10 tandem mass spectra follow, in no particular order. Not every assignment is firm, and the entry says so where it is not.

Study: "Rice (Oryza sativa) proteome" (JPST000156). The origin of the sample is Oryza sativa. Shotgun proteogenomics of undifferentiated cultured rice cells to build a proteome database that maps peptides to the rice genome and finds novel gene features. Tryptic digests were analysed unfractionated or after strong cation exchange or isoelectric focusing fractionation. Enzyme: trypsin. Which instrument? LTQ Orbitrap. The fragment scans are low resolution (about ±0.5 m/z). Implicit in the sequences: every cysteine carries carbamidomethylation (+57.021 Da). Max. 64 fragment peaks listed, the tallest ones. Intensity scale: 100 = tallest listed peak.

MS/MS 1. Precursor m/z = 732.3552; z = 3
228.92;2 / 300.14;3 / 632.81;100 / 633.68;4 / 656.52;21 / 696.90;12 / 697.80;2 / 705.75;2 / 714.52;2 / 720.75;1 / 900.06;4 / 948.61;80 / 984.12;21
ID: DLAPPACAQCLSSTVSKFDK
Certainty: 0.60
Other candidates: n/a
Matched peaks: y16^2 900.06, y17^2 +P 948.61, y17^3 632.81, y18^2 +A 984.12, y18^3 656.52, b3 +DLA 300.14

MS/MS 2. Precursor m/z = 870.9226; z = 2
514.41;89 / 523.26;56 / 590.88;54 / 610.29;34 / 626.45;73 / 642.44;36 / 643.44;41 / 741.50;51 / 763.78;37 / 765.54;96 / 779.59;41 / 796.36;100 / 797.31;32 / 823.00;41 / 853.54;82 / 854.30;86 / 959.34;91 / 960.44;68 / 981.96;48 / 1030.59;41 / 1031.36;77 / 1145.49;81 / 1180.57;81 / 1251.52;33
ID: unknown

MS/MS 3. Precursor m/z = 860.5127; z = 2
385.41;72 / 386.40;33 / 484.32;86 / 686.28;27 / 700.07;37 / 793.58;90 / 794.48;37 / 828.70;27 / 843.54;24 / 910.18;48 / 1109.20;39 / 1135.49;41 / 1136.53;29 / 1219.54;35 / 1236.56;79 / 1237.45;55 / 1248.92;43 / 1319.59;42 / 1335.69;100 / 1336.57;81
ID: INMILDNLPLVVPIR
Certainty: 0.90
Other candidates: n/a
Matched peaks: y3 +PIR 385.41, y4 +V 484.32, y7 +PLV 793.58, y10 +DNL 1135.49, y11 +L 1248.92, b6 700.07, b11 1236.56, b12 +V 1335.69, y7 M+1 794.48, y10 M+1 1136.53, b11 M+1 1237.45, b12 M+1 1336.57

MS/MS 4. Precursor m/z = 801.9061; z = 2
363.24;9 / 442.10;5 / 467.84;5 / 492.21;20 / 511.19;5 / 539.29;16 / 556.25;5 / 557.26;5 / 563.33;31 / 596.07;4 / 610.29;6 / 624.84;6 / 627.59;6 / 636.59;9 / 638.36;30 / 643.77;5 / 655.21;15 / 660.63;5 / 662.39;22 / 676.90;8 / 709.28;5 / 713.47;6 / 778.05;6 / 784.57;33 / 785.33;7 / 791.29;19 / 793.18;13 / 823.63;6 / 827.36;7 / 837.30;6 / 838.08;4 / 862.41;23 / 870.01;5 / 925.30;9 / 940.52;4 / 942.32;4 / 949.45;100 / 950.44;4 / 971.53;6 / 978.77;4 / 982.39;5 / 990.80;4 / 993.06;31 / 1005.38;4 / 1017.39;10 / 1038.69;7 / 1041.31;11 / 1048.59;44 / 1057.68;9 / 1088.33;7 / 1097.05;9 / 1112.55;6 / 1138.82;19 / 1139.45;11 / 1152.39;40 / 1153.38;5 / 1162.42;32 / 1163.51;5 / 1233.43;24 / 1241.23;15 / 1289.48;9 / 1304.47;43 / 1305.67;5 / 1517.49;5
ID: unidentified

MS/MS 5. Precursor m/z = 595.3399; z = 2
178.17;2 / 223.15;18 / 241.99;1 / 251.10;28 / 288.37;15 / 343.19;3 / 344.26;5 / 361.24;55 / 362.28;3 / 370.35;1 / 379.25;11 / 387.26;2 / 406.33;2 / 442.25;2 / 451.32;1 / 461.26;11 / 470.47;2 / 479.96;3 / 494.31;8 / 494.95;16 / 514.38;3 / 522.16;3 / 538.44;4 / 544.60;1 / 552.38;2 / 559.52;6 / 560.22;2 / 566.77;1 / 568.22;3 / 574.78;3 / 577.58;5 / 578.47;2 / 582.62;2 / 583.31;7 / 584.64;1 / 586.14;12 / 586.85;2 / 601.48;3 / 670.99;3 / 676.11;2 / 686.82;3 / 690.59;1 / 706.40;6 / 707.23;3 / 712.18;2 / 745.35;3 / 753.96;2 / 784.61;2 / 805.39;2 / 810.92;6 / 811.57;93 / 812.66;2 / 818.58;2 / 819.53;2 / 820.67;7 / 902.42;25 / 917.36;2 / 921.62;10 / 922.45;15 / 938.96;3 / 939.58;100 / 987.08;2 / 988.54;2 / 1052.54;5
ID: HIQPISPELR
Certainty: 0.90
Other candidates: n/a
Matched peaks: y2 +LR 288.37, y4 +PE 514.38, y5 +S 601.48, y7 +PI 811.57, y7^2 406.33, y8 +Q 939.58, y8^2 470.47, y9 +I 1052.54, b2 +HI 251.10, b3 +Q 379.25, b8 902.42, y5-H2O 583.31, y8-H2O 921.62, y8-NH3 922.45, y8-H2O^2 461.26, b3-H2O 361.24, a2 223.15, p-H2O^2 586.14, y7 M+1 812.66

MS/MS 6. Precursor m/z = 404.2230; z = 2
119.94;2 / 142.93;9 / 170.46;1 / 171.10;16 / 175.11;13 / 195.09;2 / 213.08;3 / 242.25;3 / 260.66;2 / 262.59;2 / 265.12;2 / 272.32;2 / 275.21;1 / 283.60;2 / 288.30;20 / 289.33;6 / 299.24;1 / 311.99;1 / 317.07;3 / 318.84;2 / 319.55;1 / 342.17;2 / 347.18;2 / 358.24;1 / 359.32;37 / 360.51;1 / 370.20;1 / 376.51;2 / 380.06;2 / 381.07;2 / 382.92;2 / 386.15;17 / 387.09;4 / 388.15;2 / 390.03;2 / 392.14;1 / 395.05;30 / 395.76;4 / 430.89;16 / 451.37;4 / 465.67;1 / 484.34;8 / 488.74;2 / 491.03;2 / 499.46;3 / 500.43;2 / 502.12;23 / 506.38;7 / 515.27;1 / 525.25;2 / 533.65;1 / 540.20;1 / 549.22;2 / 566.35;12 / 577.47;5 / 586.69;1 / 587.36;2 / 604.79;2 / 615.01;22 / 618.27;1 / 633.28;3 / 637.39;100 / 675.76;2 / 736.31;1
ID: AVADYIR
Certainty: 0.90
Other candidates: ETAFAIR, 0.05
More than one peptide fits the precursor and some of the fragments.
Matched peaks (best match): y1 +R 175.11, y2 +I 288.30, y3 +Y 451.37, y4 +D 566.35, y5 +A 637.39, b2 +AV 171.10, b3 +A 242.25, b6 +DYI 633.28, b5-H2O 502.12, a2 142.93, p-H2O^2 395.05

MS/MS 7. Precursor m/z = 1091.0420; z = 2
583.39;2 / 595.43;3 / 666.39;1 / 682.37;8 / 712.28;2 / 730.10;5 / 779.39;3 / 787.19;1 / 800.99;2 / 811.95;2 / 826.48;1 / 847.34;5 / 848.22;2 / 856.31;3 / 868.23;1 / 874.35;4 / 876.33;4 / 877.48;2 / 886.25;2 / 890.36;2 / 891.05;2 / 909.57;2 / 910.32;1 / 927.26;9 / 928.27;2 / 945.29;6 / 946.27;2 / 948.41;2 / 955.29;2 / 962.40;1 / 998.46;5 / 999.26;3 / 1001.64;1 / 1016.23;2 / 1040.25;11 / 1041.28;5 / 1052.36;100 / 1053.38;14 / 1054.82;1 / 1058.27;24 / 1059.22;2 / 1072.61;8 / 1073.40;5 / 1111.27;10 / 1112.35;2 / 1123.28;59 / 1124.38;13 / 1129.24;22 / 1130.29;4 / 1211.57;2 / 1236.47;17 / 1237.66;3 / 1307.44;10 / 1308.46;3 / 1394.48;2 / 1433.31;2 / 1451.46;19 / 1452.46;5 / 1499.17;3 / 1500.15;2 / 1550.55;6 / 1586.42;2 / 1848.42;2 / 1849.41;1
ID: not identified

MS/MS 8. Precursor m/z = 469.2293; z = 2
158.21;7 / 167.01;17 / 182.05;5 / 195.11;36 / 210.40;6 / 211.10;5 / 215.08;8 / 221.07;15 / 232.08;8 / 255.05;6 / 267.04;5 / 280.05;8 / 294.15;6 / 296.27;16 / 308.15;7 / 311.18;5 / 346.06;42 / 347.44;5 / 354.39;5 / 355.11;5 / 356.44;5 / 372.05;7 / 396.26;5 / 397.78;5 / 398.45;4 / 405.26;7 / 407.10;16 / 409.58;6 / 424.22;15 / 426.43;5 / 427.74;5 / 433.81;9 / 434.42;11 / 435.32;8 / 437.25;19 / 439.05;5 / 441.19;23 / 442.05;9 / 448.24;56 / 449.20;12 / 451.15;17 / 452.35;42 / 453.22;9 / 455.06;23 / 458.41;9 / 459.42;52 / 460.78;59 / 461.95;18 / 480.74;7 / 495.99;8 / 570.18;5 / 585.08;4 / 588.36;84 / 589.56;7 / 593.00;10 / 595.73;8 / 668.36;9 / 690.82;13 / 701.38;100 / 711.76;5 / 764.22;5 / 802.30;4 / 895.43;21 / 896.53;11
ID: unassigned

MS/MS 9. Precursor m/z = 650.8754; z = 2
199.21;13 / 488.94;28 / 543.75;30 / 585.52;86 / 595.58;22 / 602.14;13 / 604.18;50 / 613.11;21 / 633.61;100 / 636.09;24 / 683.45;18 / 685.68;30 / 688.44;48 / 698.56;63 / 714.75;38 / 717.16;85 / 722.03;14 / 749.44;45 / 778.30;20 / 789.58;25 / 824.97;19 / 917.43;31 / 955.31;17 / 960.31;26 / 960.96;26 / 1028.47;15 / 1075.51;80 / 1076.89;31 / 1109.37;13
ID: no reliable match

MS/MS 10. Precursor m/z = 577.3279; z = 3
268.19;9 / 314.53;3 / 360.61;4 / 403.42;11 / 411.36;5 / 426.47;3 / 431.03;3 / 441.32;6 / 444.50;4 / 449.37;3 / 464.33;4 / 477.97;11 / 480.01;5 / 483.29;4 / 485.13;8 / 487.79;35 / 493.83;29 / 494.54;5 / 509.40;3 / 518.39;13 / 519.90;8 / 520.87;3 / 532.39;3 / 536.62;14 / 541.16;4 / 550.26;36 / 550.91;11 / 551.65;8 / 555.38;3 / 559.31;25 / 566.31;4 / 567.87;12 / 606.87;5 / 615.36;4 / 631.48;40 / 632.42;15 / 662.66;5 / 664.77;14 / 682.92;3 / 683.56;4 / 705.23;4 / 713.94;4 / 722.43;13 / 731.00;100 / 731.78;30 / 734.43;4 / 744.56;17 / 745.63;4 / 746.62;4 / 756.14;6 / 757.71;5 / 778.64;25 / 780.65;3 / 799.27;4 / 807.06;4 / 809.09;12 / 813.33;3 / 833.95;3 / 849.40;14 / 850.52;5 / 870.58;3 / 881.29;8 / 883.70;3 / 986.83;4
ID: LGVPRPTQHLLDVER
Certainty: 0.99
Other candidates: n/a
Matched peaks: y3 +VER 403.42, y4 +D 518.39, y5 +L 631.48, y6 +L 744.56, y7^2 +H 441.32, y12^2 731.00, y12^3 487.79, y13^2 +V 780.65, y14^2 +G 809.09, b8 849.40, b9^2 +H 493.83, b10^2 +L 550.26, b12^2 +LD 664.77, b14^2 +VE 778.64, y5 M+1 632.42, y6 M+1 745.63, b8 M+1 850.52